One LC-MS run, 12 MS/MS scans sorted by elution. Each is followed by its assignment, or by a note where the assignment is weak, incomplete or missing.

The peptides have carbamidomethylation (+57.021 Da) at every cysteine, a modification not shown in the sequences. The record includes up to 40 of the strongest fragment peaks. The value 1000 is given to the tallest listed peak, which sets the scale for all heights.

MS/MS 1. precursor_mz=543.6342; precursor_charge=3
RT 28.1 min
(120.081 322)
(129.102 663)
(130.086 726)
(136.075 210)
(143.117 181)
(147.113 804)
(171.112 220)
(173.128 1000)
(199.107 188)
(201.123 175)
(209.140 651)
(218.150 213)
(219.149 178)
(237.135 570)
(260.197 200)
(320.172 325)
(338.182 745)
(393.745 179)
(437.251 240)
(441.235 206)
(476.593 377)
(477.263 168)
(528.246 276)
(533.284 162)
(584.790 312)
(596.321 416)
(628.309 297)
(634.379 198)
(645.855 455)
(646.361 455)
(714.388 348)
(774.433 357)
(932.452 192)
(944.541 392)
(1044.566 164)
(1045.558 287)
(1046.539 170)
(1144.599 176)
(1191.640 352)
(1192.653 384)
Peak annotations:
- 147.113: y(1)+ +K
- 260.197: y(2)+ +L
- 393.745: y(6)++
- 1044.566: y(8)+ +EE
- 1191.640: y(9)+ +F
- 596.321: y(9)++
- 645.855: y(10)++ +V
- 714.388: y(11)++ +H
- 476.593: y(11)+++
- 201.123: b(2)+ +SL
- 338.182: b(3)+ +H
- 437.251: b(4)+ +V
- 628.309: b(10)++
- 129.102: y(1)-H2O+
- 130.086: y(1)-NH3+
- 320.172: b(3)-H2O+
- 173.128: a(2)+
- 209.140: int(HV-CO)
- 237.135: int(HV)
- 120.081: immonium F
- 646.361: y(10)++ isotope
- 1192.653: y(9)+ isotope
Potential peptides:
#1 SLHVFEEQRELLK at M+1 | near certain
Elemental formula: C73H118N20O22 | Calculated monoisotopic mass: 1626.8730 Da | Protein match: Putative iron-sulfur cluster-binding protein (HMP0721_2473, E6MKD7) | Location: 624-636

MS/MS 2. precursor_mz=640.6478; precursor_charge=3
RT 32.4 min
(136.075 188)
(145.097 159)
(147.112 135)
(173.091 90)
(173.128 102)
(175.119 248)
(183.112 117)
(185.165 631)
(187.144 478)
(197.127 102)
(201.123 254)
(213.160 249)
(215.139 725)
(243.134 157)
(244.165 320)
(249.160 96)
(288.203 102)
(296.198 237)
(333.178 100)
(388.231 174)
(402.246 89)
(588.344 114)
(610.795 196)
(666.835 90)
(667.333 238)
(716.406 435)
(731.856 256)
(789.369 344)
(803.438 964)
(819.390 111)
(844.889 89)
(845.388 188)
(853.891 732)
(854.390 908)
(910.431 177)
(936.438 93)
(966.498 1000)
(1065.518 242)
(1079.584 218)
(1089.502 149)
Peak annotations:
- 175.119: y(1)+ +R
- 388.231: y(3)+ +NV
- 610.795: y(10)++
- 667.333: y(11)++ +I
- 731.856: y(12)++ +E
- 789.369: y(13)++ +D
- 853.891: y(14)++ +E
- 910.431: y(15)++ +L
- 213.160: b(2)+ +VL
- 844.889: y(14)-H2O++
- 185.165: a(2)+
- 845.388: y(14)-H2O++ isotope
- 854.390: y(14)++ isotope
Potential peptides:
#1 VLEDEIANFNRDDNVR at M+1 | near certain
Elemental formula: C80H127N25O30 | Calculated monoisotopic mass: 1917.9181 Da | Protein match: ATP synthase subunit alpha (atpA, E6MDW1) | Location: 9-24

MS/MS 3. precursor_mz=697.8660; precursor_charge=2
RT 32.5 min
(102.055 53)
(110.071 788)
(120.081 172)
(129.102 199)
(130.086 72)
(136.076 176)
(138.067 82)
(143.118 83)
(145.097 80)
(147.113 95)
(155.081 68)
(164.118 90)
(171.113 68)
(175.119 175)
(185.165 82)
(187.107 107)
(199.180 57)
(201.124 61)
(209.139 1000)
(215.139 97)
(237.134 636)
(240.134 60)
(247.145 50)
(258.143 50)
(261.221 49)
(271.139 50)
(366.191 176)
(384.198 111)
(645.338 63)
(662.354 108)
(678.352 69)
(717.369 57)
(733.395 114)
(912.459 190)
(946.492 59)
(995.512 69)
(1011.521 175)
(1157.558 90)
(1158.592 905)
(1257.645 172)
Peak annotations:
- 175.119: y(1)+ +R
- 678.352: y(5)+
- 912.459: y(7)+ +YA
- 1011.521: y(8)+ +V
- 1158.592: y(9)+ +F
- 1257.645: y(10)+ +V
- 237.134: b(2)+ +HV
- 384.198: b(3)+ +F
- 717.369: b(6)+ +VYA
- 366.191: b(3)-H2O+
- 209.139: a(2)+
- 247.145: int(VF)
- 110.071: immonium H
- 120.081: immonium F
- 136.076: immonium Y
Potential peptides:
#1 HVFVYAP[Oxidation]LNYR | likely

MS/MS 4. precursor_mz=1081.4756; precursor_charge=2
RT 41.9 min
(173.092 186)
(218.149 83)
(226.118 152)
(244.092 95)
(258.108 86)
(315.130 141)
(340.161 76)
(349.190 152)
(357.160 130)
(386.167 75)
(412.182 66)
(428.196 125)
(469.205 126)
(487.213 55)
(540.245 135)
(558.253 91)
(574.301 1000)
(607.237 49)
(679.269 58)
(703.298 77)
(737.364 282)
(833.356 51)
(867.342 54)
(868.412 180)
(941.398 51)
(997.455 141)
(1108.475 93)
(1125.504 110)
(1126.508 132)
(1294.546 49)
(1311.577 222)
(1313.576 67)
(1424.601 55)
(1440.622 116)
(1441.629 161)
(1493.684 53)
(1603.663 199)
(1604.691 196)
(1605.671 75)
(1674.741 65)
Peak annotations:
- 218.149: y(2)+ +AK
- 349.190: y(3)+ +M
- 574.301: y(5)+ +PQ
- 737.364: y(6)+ +Y
- 868.412: y(7)+ +M
- 997.455: y(8)+ +E
- 1125.504: y(9)+ +Q
- 1311.577: y(10)+ +W
- 1440.622: y(11)+ +E
- 1674.741: y(13)+ +AY
- 173.092: b(2)+ +TA
- 487.213: b(6)+
- 558.253: b(7)+ +A
- 1108.475: y(9)-NH3+
- 1294.546: y(10)-NH3+
- 226.118: b(3)-H2O+
- 340.161: b(5)-H2O+
- 469.205: b(6)-H2O+
- 540.245: b(7)-H2O+
- 703.298: b(8)-H2O+
- 244.092: int(GGE)
- 258.108: int(QE)
- 315.130: int(AGGE)
- 357.160: int(PQM)
- 428.196: int(PQMA)
- 1126.508: y(9)+ isotope
- 1441.629: y(11)+ isotope
Potential peptides:
#1 TAAGGEAYEWQEMYPQMAK at M+1 | near certain
Elemental formula: C95H137N23O31S2 | Calculated monoisotopic mass: 2159.9292 Da | Protein match: Rubrerythrin (HMP0721_1894, E6MIQ9) | Location: 84-102

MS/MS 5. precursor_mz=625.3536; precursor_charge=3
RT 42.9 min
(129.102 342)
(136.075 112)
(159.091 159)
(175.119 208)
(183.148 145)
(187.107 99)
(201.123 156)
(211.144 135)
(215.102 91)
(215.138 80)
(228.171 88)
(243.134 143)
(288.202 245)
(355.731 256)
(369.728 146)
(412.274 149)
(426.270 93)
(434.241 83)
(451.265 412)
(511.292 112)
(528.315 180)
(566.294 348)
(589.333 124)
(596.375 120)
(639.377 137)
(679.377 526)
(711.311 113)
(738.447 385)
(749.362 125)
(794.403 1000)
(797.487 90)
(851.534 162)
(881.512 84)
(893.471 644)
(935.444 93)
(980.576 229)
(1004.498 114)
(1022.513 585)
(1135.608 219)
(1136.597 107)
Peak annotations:
- 175.119: y(1)+ +R
- 288.202: y(2)+ +L
- 451.265: y(3)+ +Y
- 566.294: y(4)+ +D
- 679.377: y(5)+ +L
- 794.403: y(6)+ +D
- 893.471: y(7)+ +V
- 1022.513: y(8)+ +E
- 1135.608: y(9)+ +L
- 228.171: b(2)+ +VK
- 528.315: b(5)+ +KGD
- 738.447: b(7)+ +PL
- 369.728: b(7)++
- 851.534: b(8)+ +L
- 426.270: b(8)++
- 980.576: b(9)+ +E
- 434.241: y(3)-NH3+
- 1004.498: y(8)-H2O+
- 211.144: b(2)-NH3+
- 511.292: b(5)-NH3+
- 187.107: int(VD-CO)
- 215.102: int(VD)
- 215.138: int(LE-CO)
- 243.134: int(LE)
- 136.075: immonium Y
Potential peptides:
#1 VKKGDPLLEVDLDYLR at M+1 | near certain
Elemental formula: C85H141N21O26 | Calculated monoisotopic mass: 1872.0357 Da | Protein match: PTS system, glucose-like IIB component (HMP0721_1364, E6MH79) | Location: 672-687

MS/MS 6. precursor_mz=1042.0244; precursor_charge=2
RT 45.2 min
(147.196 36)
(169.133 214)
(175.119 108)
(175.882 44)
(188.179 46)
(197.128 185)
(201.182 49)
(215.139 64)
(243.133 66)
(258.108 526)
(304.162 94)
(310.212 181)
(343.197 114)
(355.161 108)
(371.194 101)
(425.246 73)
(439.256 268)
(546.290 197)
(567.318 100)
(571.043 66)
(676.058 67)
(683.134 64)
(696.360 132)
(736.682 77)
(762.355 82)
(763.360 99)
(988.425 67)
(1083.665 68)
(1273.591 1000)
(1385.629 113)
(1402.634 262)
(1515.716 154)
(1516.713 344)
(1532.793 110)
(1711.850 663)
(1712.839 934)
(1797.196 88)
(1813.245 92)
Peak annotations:
- 175.119: y(1)+ +R
- 304.162: y(2)+ +E
- 546.290: y(4)+ +IE
- 762.355: y(6)+ +TD
- 1273.591: y(11)+
- 1402.634: y(12)+ +E
- 1515.716: y(13)+ +L
- 1711.850: y(15)+ +PV
- 258.108: b(3)+ +GAE
- 371.194: b(4)+ +I
- 567.318: b(6)+ +PV
- 988.425: y(8)-H2O+
- 1385.629: y(12)-NH3+
- 343.197: a(4)+
- 169.133: int(PV-CO)
- 197.128: int(PV)
- 215.139: int(EI-CO)
- 243.133: int(EI)
- 310.212: int(IPV)
- 439.256: int(EIPV)
- 763.360: y(6)+ isotope
- 1516.713: y(13)+ isotope
- 1712.839: y(15)+ isotope
Potential peptides:
#1 GAEIPVLEPAVEDTDIEER at M+1 | near certain
Elemental formula: C89H144N22O35 | Calculated monoisotopic mass: 2081.0164 Da | Protein match: Trigger factor (tig, E6MEG9) | Location: 123-141

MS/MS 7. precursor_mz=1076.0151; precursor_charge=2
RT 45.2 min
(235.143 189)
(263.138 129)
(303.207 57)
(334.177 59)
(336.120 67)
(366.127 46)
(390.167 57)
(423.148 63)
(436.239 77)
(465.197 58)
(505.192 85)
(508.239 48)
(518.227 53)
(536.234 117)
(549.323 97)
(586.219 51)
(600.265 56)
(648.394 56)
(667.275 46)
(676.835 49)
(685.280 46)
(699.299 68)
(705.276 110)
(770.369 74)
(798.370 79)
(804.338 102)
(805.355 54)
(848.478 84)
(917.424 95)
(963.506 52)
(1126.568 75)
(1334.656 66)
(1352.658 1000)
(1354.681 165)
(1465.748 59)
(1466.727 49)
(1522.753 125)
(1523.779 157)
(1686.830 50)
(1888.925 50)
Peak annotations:
- 436.239: y(4)+
- 549.323: y(5)+ +L
- 648.394: y(6)+ +V
- 848.478: y(8)+ +AE
- 963.506: y(9)+ +D
- 1126.568: y(10)+ +Y
- 1352.658: y(12)+ +PE
- 676.835: y(12)++
- 1465.748: y(13)+ +L
- 1522.753: y(14)+ +G
- 263.138: b(2)+ +YV
- 465.197: b(4)+ +SD
- 685.280: b(6)+ +YG
- 798.370: b(7)+ +L
- 1334.656: y(12)-H2O+
- 667.275: b(6)-H2O+
- 235.143: a(2)+
- 770.369: a(7)+
- 334.177: int(YGL)
- 336.120: int(DYG)
- 366.127: int(SDY)
- 390.167: int(PEY)
- 423.148: int(SDYG)
- 505.192: int(PEYD)
- 705.276: int(PEYDAE)
Potential peptides:
#1 YVSDYGLPEYDAEVLTTSK at M+1 | near certain
Elemental formula: C97H144N20O35 | Calculated monoisotopic mass: 2149.0103 Da | Protein match: Aspartyl/glutamyl-tRNA(Asn/Gln) amidotransferase subunit B (gatB, E6MEU3) | Location: 304-322

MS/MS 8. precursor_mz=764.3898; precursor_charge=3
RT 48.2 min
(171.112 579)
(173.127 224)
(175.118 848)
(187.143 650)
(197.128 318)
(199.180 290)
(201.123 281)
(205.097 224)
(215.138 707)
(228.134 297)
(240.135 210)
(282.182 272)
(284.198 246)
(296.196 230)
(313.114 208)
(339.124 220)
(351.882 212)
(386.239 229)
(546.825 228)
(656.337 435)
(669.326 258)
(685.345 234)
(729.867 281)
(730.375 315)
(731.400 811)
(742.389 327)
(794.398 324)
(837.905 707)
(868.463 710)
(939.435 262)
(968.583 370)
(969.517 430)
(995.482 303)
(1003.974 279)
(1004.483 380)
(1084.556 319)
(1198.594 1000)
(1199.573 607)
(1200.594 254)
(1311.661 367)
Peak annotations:
- 175.118: y(1)+ +R
- 731.400: y(7)+
- 868.463: y(8)+ +H
- 969.517: y(9)+ +T
- 1084.556: y(10)+ +D
- 1198.594: y(11)+ +N
- 1311.661: y(12)+ +I
- 656.337: y(12)++
- 729.867: y(13)++ +F
- 794.398: y(14)++ +E
- 837.905: y(15)++ +S
- 1003.974: y(18)++ +GFQ
- 171.112: b(2)+ +GL
- 284.198: b(3)+ +L
- 995.482: y(18)-NH3++
- 187.143: int(TL-CO)
- 197.128: int(TL-H2O)
- 205.097: int(GF)
- 215.138: int(TL)
- 228.134: int(IN)
- 1004.483: y(18)++ isotope
Potential peptides:
#1 GLLGFQSEFINDTHGEGTLVR at M+1 | near certain
Elemental formula: C101H156N28O33 | Calculated monoisotopic mass: 2289.1390 Da | Protein match: Large ribosomal subunit assembly factor BipA (typA, E6MHI5) | Location: 450-470

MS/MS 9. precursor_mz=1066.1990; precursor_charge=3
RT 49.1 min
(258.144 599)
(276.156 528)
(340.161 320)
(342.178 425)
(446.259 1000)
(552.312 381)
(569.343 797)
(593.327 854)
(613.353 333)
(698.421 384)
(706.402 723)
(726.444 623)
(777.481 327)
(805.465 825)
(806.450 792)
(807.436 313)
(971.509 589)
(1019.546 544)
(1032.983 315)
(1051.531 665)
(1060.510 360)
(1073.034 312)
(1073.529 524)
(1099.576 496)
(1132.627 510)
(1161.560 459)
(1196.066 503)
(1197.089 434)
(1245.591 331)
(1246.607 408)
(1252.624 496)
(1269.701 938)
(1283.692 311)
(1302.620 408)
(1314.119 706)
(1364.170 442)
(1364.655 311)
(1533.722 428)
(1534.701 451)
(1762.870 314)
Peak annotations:
- 276.156: y(2)+ +EK
- 446.259: y(4)+ +GI
- 593.327: y(5)+ +F
- 806.450: y(7)+ +NV
- 1019.546: y(9)+ +NV
- 1132.627: y(10)+ +L
- 1269.701: y(11)+ +H
- 1073.034: y(19)++
- 1196.066: y(21)++ +MD
- 1245.591: y(22)++ +V
- 1314.119: y(23)++ +H
- 569.343: b(5)+
- 706.402: b(6)+ +H
- 805.465: b(7)+ +V
- 1051.531: b(9)+ +MD
- 1533.722: b(13)+
- 258.144: y(2)-H2O+
- 340.161: b(3)-NH3+
- 552.312: b(5)-NH3+
- 342.178: int(NNL)
- 1073.529: y(19)++ isotope
Potential peptides:
#1 KNNLVHVMDGYFDQGAHHLNVNVFGIEK at M+1 | very likely
Elemental formula: C143H215N41O41S | Calculated monoisotopic mass: 3194.5720 Da | Protein match: Formate acetyltransferase (pflB, E6MHQ6) | Location: 674-701

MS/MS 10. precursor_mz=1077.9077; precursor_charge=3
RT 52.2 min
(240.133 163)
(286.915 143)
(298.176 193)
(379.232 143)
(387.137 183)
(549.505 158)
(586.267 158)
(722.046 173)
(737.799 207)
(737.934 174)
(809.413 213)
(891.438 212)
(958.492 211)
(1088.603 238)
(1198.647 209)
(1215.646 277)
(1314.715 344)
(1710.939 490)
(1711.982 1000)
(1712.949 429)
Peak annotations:
- 1215.646: y(11)+
- 1314.715: y(12)+ +V
- 1710.939: y(16)+
- 1198.647: y(11)-NH3+
- 298.176: int(PVT)
Potential peptides:
#1 IGMTQIFQEDGTVVPVTVVQAGPCTVVQKK at M+2 | toss-up

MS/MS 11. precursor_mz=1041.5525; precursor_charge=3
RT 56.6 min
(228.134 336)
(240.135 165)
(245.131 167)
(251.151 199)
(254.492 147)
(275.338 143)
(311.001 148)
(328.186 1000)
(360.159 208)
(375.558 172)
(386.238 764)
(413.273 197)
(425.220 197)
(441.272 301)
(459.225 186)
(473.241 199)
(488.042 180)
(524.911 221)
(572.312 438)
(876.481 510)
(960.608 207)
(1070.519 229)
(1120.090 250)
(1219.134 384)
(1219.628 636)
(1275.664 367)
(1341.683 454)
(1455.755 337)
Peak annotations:
- 386.238: y(4)+
- 876.481: y(8)+
- 1219.134: y(21)++
- 1275.664: y(22)++ +L
- 328.186: b(3)+ +IVD
- 441.272: b(4)+ +L
- 572.312: b(5)+ +M
- 413.273: a(4)+
- 228.134: int(QV)
- 240.135: int(PAA)
- 245.131: int(LM)
- 251.151: int(LH)
- 360.159: int(DLM)
- 459.225: int(VDLM)
- 473.241: int(DLML)
- 1219.628: y(21)++ isotope
Potential peptides:
#1 IVDLMLAQVQNRLDEQELHFELTPAAK at M+1 | toss-up
#2 IVDLMLAQVQN[Deamidated]RLDEQELHFELTPAAK | long shot
A deamidated peptide is hard to tell from a heavier isotope of the unmodified one.

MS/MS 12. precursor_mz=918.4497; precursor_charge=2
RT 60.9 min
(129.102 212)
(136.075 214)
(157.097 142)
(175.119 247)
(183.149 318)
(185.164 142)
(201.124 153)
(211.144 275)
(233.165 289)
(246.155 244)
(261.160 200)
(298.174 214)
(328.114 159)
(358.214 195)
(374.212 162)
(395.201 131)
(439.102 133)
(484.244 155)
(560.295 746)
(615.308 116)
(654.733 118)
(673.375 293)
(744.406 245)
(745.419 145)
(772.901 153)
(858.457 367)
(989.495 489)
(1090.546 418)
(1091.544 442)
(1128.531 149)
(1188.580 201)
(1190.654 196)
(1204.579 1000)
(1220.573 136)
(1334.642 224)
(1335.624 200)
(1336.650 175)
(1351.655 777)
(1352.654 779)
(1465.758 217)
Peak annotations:
- 175.119: y(1)+ +R
- 246.155: y(2)+ +A
- 374.212: y(3)+ +Q
- 560.295: y(4)+ +W
- 673.375: y(5)+ +I
- 744.406: y(6)+ +A
- 858.457: y(7)+ +N
- 989.495: y(8)+ +M
- 1090.546: y(9)+ +T
- 1204.579: y(10)+ +N
- 1351.655: y(11)+ +F
- 484.244: b(5)+
- 1334.642: y(11)-NH3+
- 183.149: int(PL-CO)
- 211.144: int(PL)
- 233.165: int(LF-CO)
- 261.160: int(LF)
- 298.174: int(SPL)
- 358.214: int(PLF)
- 1091.544: y(9)+ isotope
- 1352.654: y(11)+ isotope
Potential peptides:
#1 ADSPLFNTMNAIWQAR at M+1 | near certain
Elemental formula: C81H123N23O24S | Calculated monoisotopic mass: 1833.8832 Da | Protein match: Cytosol non-specific dipeptidase (pepD, E6MHF6) | Location: 406-421

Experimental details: The study covers Anaerostipes caccae and Pseudoramibacter alactolyticus. Recorded for this sample: material: cells; time: mid-exponential phase. Proteins were digested with trypsin. Spectra were recorded on Q Exactive using HCD fragmentation.